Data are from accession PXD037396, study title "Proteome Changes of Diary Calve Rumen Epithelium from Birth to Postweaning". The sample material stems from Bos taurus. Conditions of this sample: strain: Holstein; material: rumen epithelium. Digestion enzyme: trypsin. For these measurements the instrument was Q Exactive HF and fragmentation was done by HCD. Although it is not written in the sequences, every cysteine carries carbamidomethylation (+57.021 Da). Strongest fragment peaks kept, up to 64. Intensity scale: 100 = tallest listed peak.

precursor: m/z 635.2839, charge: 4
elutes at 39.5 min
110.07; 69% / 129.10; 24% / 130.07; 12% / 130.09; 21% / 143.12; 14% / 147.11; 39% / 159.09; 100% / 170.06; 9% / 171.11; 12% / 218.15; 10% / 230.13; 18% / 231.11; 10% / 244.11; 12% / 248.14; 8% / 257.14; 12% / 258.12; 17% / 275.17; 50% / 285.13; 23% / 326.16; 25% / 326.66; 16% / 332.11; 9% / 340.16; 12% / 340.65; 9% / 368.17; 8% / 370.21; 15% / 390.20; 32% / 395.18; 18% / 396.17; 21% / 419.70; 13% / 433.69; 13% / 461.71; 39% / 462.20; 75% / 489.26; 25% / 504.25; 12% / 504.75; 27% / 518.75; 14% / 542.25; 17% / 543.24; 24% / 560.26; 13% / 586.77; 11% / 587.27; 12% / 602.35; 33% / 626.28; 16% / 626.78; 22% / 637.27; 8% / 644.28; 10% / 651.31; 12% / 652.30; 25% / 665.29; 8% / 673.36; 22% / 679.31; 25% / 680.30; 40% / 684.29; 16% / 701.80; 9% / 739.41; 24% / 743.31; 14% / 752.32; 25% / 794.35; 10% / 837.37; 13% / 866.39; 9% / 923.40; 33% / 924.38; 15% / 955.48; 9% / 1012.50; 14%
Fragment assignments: none
Leading candidate: unidentified
Observed mass: 2537.106 Da